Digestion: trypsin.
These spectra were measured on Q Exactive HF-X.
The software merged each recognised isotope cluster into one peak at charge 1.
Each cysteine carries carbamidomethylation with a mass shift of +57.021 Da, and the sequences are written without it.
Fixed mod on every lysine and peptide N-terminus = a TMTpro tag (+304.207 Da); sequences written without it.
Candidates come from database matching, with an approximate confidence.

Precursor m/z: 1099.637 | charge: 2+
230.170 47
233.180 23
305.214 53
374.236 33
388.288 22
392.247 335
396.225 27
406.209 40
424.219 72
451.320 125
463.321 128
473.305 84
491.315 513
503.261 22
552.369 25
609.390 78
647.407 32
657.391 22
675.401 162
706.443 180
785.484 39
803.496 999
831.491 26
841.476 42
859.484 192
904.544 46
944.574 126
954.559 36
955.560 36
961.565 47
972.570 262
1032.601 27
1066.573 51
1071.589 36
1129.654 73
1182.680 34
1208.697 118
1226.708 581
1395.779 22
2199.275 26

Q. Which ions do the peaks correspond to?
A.
305.214	intact tag
392.247	b1
424.219	internal PPAGT
451.320	y1
463.321	a2
473.305	b2-H2O
491.315	b2
552.369	y2
609.390	y3
647.407	a4
657.391	b4-H2O
675.401	b4
706.443	y4
785.484	y5-H2O
803.496	y5
831.491	a6
841.476	b6-H2O
859.484	b6
904.544	y6
944.574	a7
954.559	b7-H2O
955.560	b7-H2O M+1
961.565	y7
972.570	b7
1032.601	y8
1129.654	y9
1208.697	y10-H2O
1226.708	y10
1395.779	b12

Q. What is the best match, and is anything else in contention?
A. SVPSPSLPPAGTPPGTK (secure)

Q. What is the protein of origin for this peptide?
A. Nascent polypeptide-associated complex subunit alpha, muscle-specific form (NACA, E9PAV3), residues 733 to 749.

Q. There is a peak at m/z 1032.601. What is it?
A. The peak at m/z 1032.601 is y8: the last 8 residues (AGTPPGTK), charge 1+.